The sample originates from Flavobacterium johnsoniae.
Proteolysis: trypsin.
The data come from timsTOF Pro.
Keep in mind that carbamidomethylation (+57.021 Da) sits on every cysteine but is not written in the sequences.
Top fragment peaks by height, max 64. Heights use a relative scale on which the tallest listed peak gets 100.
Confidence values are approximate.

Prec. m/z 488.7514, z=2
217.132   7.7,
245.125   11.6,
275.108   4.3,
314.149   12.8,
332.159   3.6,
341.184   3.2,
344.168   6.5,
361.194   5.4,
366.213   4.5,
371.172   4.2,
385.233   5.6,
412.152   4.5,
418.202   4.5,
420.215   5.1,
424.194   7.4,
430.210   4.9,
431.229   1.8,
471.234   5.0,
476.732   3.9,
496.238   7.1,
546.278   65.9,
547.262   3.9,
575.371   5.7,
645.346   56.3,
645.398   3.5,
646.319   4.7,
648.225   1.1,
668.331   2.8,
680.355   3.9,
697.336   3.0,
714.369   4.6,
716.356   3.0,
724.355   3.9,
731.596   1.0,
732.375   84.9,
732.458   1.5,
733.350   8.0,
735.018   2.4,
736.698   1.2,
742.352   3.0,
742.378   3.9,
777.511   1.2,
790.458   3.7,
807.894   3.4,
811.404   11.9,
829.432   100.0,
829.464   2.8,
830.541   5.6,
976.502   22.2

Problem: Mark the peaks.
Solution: 361.194 -> y2 +WR | 546.278 -> y5 +GGA | 645.346 -> y6 +V | 732.375 -> y7 +S | 829.432 -> y8 +P | 245.125 -> b2 +FP | 332.159 -> b3 +S | 431.229 -> b4 +V | 344.168 -> y2-NH3 | 714.369 -> y7-H2O | 314.149 -> b3-H2O | 217.132 -> a2 | 976.502 -> prec | 341.184 -> PSVG internal

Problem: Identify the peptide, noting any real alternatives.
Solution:
1. FPSVGGAWR | 0.99

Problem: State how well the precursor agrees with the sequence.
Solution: The m/z calculates to 488.7536, so the error is -4.5 ppm.